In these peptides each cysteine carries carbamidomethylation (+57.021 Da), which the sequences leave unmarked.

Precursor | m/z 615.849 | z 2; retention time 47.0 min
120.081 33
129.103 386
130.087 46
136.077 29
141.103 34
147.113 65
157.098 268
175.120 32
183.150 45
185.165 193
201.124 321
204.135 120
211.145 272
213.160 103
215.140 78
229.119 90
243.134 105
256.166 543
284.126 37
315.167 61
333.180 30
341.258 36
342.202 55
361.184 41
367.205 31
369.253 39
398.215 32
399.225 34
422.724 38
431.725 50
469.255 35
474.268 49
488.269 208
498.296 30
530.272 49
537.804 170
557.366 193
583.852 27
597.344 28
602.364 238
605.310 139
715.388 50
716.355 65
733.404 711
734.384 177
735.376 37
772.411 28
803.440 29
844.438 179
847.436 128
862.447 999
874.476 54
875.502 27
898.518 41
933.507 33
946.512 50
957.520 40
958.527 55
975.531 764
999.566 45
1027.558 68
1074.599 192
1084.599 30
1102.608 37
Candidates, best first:
1. GVVLEMIREGK	high, 99%
Formula: C53H95N15O16S | Theoretical neutral mass: 1229.6802 Da | Matched intensity: 72% | Source protein: RuvB-like 2 (RUVBL2, Q9Y230) | Taxon: Homo sapiens | Precursor neutral mass: 1229.683 Da
Peak assignments:
120.081 33 n/a
129.103 386 a2
130.087 46 y1-17
136.077 29 n/a
141.103 34 n/a
147.113 65 y1
157.098 268 b2
175.120 32 n/a
183.150 45 n/a
185.165 193 int(VL-28)
201.124 321 n/a
204.135 120 y2
211.145 272 n/a
213.160 103 int(VL)
215.140 78 int(LE-28)
229.119 90 n/a
243.134 105 int(LE)
256.166 543 b3
284.126 37 n/a
315.167 61 y3-18
333.180 30 y3
341.258 36 a4
342.202 55 int(VLE)
361.184 41 n/a
367.205 31 y6^2+
369.253 39 b4
398.215 32 n/a
399.225 34 n/a
422.724 38 y7-18^2+
431.725 50 y7^2+
469.255 35 n/a
474.268 49 n/a
488.269 208 y8^2+
498.296 30 b5
530.272 49 n/a
537.804 170 y9^2+
557.366 193 n/a
583.852 27 n/a
597.344 28 n/a
602.364 238 y5
605.310 139 n/a
715.388 50 y6-18
716.355 65 n/a
733.404 711 y6
734.384 177 n/a
735.376 37 n/a
772.411 28 n/a
803.440 29 n/a
844.438 179 y7-18
847.436 128 n/a
862.447 999 y7
874.476 54 n/a
875.502 27 n/a
898.518 41 b8
933.507 33 n/a
946.512 50 n/a
957.520 40 y8-18
958.527 55 n/a
975.531 764 y8
999.566 45 a9
1027.558 68 b9
1074.599 192 y9
1084.599 30 n/a
1102.608 37 n/a

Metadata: The sample is from Homo sapiens. Fragmentation technique: HCD.